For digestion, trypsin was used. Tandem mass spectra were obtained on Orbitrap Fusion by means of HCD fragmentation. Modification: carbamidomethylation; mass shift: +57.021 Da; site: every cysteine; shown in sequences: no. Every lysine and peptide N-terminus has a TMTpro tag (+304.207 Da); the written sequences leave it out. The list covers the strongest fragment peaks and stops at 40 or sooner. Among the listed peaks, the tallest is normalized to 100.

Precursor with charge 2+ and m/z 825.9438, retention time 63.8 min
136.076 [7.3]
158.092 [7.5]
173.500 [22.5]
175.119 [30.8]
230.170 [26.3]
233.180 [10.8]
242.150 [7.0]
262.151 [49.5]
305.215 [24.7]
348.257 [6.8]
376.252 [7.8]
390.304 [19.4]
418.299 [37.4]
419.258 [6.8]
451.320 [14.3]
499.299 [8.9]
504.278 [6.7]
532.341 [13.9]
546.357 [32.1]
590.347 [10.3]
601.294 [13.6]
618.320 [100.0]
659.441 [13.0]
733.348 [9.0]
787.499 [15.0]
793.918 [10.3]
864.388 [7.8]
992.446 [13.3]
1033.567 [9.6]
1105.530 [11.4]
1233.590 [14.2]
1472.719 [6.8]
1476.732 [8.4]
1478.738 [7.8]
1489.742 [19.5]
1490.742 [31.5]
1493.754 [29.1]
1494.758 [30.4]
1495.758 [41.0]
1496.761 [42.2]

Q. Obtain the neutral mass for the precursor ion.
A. Applying (m/z − 1.00728) × 2 yields 1649.873 Da.

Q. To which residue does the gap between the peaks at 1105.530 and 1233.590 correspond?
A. The difference is 128.060, which corresponds to glutamine (Q), residue mass 128.059.

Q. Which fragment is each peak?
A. {"175.119": "y1+ +R", "262.151": "y2+ +S", "504.278": "y4+ +LE", "618.320": "y5+ +N", "733.348": "y6+ +D", "864.388": "y7+ +M", "992.446": "y8+ +Q", "1105.530": "y9+ +L", "1233.590": "y10+ +Q", "418.299": "b1+ +L", "546.357": "b2+ +Q", "659.441": "b3+ +L", "787.499": "b4+ +Q", "1033.567": "b6+ +MD", "158.092": "y1-NH3+", "601.294": "y5-NH3+", "390.304": "a1+", "242.150": "internal QL", "305.215": "cleaved tag"}

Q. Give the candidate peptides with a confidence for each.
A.
  LQLQMDNLESR	99%

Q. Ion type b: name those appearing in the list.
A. b1, b2, b3, b4 and b6.

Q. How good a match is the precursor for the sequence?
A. Calc. m/z 825.9438, error -0.1 ppm.

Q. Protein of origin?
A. Plexin-A3 (Plxna3, D3ZPX4), residues 1257 to 1267; it is shared, with other genes numbering 1.

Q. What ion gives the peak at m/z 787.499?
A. The peak at m/z 787.499 is assigned to b4+, which represents the first 4 residues (LQLQ), charge 1+.